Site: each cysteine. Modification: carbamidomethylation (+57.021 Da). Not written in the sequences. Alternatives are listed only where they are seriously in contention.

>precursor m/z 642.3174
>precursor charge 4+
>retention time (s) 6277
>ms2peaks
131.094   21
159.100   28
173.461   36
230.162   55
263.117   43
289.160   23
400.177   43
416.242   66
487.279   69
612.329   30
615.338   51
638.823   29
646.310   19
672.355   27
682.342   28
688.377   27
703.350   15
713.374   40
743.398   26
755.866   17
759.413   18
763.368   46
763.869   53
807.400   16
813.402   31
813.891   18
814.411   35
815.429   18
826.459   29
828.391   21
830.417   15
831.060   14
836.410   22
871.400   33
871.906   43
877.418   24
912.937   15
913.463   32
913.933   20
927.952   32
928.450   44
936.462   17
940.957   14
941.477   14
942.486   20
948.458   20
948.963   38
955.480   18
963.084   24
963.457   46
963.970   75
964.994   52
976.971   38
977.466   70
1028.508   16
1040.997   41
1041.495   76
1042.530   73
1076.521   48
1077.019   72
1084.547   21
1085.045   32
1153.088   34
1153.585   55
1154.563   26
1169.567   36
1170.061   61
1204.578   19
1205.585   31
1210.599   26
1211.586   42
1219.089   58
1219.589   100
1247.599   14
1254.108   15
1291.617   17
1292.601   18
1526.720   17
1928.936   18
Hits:
1) MNHIVTLSEHPSFDQAAGQAWVK | 0.99
Elemental formula: C114H172N32O34S; Theoretical neutral mass: 2565.2434 Da; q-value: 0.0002; Protein: A-kinase anchor protein SPHKAP (Sphkap, Q6NSW3); Position in protein: 724-746; Protein's organism: Mus musculus; Neutral mass: 2565.240 Da
Peak identities: c22++ 13C 1219.589, c19++ 13C 1041.495, c9 1042.530, c20++ 13C 1077.019, c18++ 13C 977.466, z4 487.279, z3 416.242, c21++ 13C 1170.061, c22++ 1219.089, z2 230.162, z21++ 13C 1153.585, z14++ 13C 763.869, z5 615.338, c20++ 1076.521, z14++ 763.368, z17++ 13C 928.450, c2 263.117, c3 400.177, z16++ 13C 871.906, c19++ 1040.997, c6 713.374, c18++ 976.971, c17++ 13C 948.963, c21++ 1169.567, z21++ 1153.088, z16++ 871.400, z17++ 927.952, z20++ 13C 1085.045, c14++ 813.402, c5 612.329, c7 826.459, c11++ 638.823, c12++ 682.342, y6 688.377, z6 672.355, z7 743.398, c15++ 877.418, z1 131.094, z20++ 1084.547, c17++ 948.458, z9 942.486, z12++ 646.310, z11 1204.578, y7 759.413, z12 1291.617, c13++ 755.866, c16++ 912.937

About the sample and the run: Species sampled: Mus musculus. Conditions of this sample: run type: fraction series; strain: C57BL/6; material: hippocampus; extract: synaptosome fraction; treatment: DSSO cross-linking; fraction: SCX fraction 18. The enzyme used for digestion was trypsin. Fragmentation: ETD; instrument: LTQ Orbitrap Elite.